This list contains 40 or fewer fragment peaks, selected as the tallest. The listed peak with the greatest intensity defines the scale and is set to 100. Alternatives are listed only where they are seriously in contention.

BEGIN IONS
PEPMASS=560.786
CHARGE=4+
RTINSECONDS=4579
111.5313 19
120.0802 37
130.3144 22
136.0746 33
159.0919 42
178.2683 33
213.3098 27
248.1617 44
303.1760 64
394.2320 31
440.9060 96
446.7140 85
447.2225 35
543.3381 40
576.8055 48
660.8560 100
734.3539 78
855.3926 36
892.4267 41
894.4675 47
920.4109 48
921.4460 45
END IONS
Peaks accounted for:
y2 +QR 303.1760
y7 855.3926
y10^2+ +LAI 576.8055
y12^2+ +PA 660.8560
y12^3+ 440.9060
b6 734.3539
b7 +W 920.4109
a7 892.4267
immonium Y 136.0746
immonium W 159.0919
Putative IDs:
  YLREDGWPALAIHGDKDQR [good]
Modifications: none; Matched intensity: 56%; Bond coverage: 5 of 18; Observed mass: 2239.115 Da

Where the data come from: Enzyme used for proteolysis: trypsin. The technique used to fragment the peptides was HCD.